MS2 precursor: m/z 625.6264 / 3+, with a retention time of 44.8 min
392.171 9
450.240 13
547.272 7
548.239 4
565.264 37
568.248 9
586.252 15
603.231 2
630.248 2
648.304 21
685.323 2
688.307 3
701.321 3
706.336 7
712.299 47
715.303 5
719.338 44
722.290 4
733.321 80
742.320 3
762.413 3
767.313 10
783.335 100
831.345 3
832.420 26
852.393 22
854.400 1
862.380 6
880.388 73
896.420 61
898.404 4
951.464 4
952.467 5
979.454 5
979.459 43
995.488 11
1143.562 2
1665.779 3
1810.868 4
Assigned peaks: 450.240 y3, 565.264 y4, 712.299 y5, 783.335 y6, 392.171 y6++, 896.420 y7, 995.488 y8, 586.252 b5, 733.321 b6, 880.388 b7, 979.459 b8, 548.239 y4-NH3, 648.304 y5-CH4SO, 719.338 y6-CH4SO, 832.420 y7-CH4SO, 568.248 b5-H2O, 862.380 b7-H2O, 852.393 a7, 951.464 a8
Suggested sequence: LHGYDFFVIAM[Oxidation]DQFR [99%]
PTMs: oxidation on M11; Calculated mass: 1873.8821 Da; Intensity explained: 89%; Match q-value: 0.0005; Stretches of unproven order: L1-D5, Q13-R15

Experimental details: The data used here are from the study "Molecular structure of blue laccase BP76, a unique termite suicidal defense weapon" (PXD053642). Material from Neocapritermes taracua was analysed. Experimental condition: material: purified blue laccase BP76 protein; extract: LysC and trypsin digest. For digestion, trypsin was used. MS used: timsTOF SCP.